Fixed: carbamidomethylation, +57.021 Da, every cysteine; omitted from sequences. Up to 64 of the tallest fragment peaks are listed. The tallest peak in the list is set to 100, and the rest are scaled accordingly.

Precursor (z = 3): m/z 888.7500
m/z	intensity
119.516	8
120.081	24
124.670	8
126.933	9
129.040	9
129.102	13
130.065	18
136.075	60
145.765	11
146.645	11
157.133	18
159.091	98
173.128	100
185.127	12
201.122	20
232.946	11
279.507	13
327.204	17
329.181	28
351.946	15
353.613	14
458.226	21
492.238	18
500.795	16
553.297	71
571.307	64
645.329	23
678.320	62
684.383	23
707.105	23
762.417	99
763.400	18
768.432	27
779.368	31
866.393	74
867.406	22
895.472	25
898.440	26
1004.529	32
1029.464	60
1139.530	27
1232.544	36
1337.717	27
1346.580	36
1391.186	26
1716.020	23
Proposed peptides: {"ALSPAFELSQWSSTEYSTWTESR selected as M+1": "90%"}
Calculated monoisotopic mass: 2662.2187 Da | Explained intensity: 38% | Bonds covered: 7 of 22 | Species: Homo sapiens | Observed mass: 2663.228 Da (M+1 peak)
Peak assignments:
120.081 → F immonium
136.075 → Y immonium
157.133 → a2
159.091 → W immonium
185.127 → b2
329.181 → internal LSQ
458.226 → internal ELSQ
492.238 → y4
678.320 → y5
779.368 → y6
866.393 → y7
1029.464 → y8
1346.580 → y11

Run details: The sample is from Homo sapiens. The enzyme used for digestion was trypsin. The fragmentation method was HCD.